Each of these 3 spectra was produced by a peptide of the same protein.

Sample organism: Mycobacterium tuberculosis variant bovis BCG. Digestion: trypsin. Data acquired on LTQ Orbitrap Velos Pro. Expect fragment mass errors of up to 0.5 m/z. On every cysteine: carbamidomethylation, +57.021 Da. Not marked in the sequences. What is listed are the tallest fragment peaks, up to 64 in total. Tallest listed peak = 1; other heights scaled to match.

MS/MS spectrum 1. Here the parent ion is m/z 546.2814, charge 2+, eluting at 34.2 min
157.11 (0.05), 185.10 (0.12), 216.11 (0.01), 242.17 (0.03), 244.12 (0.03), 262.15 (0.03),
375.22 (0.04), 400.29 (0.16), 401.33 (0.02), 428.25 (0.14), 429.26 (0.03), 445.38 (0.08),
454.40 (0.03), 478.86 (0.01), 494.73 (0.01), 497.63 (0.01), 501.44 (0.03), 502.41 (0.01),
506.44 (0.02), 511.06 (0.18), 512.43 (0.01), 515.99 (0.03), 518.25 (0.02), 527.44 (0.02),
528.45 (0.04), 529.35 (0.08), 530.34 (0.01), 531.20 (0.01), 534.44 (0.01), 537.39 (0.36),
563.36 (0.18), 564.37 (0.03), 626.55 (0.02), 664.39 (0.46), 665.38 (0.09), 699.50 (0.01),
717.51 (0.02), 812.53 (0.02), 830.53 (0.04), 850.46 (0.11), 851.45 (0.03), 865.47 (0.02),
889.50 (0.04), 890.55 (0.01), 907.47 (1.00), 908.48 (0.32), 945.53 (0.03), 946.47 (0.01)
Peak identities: y2 = 262.15; y3 = 375.22; y5 = 563.36; y6 = 664.39; y7 = 850.46; y8 = 907.47; y8^2+ = 454.40; y9^2+ = 511.06; b2 = 185.10; b3 = 242.17; b4 = 428.25; b5 = 529.35; b7 = 717.51; b8 = 830.53; b9 = 945.53; y2-H2O = 244.12; y8-H2O = 889.50; y8-H2O^2+ = 445.38; a2 = 157.11; a4 = 400.29; p-H2O^2+ = 537.39; b4 iso1 = 429.26; b5 iso1 = 530.34; y5 iso1 = 564.37; y6 iso1 = 665.38; y7 iso1 = 851.45; y8 iso1 = 908.48; b9 iso1 = 946.47
Peptide call: ALGWTGMLDK
Match probability: 99%

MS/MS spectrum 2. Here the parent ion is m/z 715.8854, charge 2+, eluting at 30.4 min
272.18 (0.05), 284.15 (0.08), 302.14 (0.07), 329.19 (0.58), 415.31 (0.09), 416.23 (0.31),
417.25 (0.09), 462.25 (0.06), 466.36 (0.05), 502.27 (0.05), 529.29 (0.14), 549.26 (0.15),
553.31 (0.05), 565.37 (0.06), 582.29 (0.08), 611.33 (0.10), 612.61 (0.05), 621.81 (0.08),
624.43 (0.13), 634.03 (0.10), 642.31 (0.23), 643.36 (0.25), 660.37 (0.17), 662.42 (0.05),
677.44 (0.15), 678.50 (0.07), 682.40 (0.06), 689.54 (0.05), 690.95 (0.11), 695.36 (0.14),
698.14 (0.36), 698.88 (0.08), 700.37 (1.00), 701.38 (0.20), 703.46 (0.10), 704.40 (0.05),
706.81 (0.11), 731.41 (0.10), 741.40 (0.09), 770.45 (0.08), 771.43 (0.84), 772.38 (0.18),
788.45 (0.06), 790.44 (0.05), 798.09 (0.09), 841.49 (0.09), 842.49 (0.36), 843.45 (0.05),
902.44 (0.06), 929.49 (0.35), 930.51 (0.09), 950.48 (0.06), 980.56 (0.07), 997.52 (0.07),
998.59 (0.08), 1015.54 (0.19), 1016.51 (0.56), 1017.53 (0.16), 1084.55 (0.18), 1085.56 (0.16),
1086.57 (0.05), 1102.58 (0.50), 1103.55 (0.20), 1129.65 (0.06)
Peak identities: y2 = 272.18; y3 = 329.19; y4 = 416.23; y5 = 529.29; y6 = 643.36; y7 = 700.37; y8 = 771.43; y9 = 842.49; y10 = 929.49; y11 = 1016.51; y12 = 1129.65; y12^2+ = 565.37; y13^2+ = 621.81; b3 = 302.14; b4 = 415.31; b5 = 502.27; b7 = 660.37; b8 = 731.41; b9 = 788.45; b10 = 902.44; b11 = 1015.54; b12 = 1102.58; y7-H2O = 682.40; b3-H2O = 284.15; b7-H2O = 642.31; b9-H2O = 770.45; b11-H2O = 997.52; b12-H2O = 1084.55; b11-NH3 or y11-H2O = 998.59; p-H2O^2+ = 706.81; y4 iso1 = 417.25; y7 iso1 = 701.38; y8 iso1 = 772.38; y9 iso1 = 843.45; y10 iso1 = 930.51; y11 iso1 = 1017.53; b12 iso1 = 1103.55
Peptide call: TSLLSSAAGNLSGPR
Match probability: 99%

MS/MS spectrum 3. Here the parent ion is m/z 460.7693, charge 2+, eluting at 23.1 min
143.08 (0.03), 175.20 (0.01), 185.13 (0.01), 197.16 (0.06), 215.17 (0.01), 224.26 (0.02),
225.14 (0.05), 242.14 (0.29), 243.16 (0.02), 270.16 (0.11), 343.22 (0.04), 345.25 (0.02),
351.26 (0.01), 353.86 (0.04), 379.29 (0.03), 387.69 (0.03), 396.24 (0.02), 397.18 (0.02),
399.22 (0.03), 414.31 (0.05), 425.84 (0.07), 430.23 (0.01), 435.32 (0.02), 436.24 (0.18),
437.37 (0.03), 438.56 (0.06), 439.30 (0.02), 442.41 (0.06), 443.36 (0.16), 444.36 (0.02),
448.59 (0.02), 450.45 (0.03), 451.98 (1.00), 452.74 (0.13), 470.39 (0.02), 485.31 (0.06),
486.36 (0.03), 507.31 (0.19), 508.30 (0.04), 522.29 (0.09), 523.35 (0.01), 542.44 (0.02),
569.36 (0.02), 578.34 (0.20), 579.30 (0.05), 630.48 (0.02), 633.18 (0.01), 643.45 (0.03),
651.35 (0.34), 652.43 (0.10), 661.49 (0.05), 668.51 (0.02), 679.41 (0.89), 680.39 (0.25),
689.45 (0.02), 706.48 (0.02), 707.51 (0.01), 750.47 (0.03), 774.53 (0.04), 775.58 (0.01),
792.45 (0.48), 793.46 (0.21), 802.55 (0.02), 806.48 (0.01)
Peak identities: y3 = 379.29; y4 = 436.24; y5 = 507.31; y6 = 578.34; y7 = 679.41; y8 = 792.45; b2 = 242.14; b3 = 343.22; b4 = 414.31; b5 = 485.31; b7 = 689.45; y8-H2O = 774.53; b2-NH3 = 225.14; b4-H2O = 396.24; p-H2O^2+ = 451.98; y4 iso1 = 437.37; b5 iso1 = 486.36; y5 iso1 = 508.30; y6 iso1 = 579.30; y7 iso1 = 680.39; y8-H2O iso1 = 775.58; y8 iso1 = 793.46
Peptide call: KLTAAGFGR
Match probability: 99%

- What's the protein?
  Serine/threonine-protein kinase PknB (pknB, P9WI81).

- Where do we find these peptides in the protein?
  TSLLSSAAGNLSGPR (294-308), KLTAAGFGR (443-451), ALGWTGMLDK (580-589).

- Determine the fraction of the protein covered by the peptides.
  34 out of 626 residues (5%).